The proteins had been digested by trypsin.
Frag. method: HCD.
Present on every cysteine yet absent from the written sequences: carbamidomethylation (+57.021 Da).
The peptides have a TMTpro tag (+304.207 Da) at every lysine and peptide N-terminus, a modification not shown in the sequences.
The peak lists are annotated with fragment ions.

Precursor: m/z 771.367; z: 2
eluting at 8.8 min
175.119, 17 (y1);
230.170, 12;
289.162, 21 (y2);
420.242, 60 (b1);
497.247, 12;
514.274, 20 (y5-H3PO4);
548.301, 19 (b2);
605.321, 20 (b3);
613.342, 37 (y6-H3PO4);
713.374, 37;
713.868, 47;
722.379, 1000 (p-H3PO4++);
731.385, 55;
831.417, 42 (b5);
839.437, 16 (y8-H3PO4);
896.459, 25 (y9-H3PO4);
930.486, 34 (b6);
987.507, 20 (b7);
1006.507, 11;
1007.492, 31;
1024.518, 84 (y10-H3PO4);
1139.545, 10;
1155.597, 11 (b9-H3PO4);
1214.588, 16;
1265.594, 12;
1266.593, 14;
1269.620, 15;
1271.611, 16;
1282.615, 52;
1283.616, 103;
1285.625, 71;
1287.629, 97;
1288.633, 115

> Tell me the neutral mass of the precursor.
That works out to 1540.719 Da: (m/z − 1.00728) × 2.

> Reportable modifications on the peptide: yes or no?
Yes. What should be reported: phosphorylation on S9.

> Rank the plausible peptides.
DQGPEVGVS(+79.97)NR (secure)

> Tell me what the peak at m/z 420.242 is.
mz=420.242; ion=b1; description=the first residue (D), charge 1+

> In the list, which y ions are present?
y1 and y2.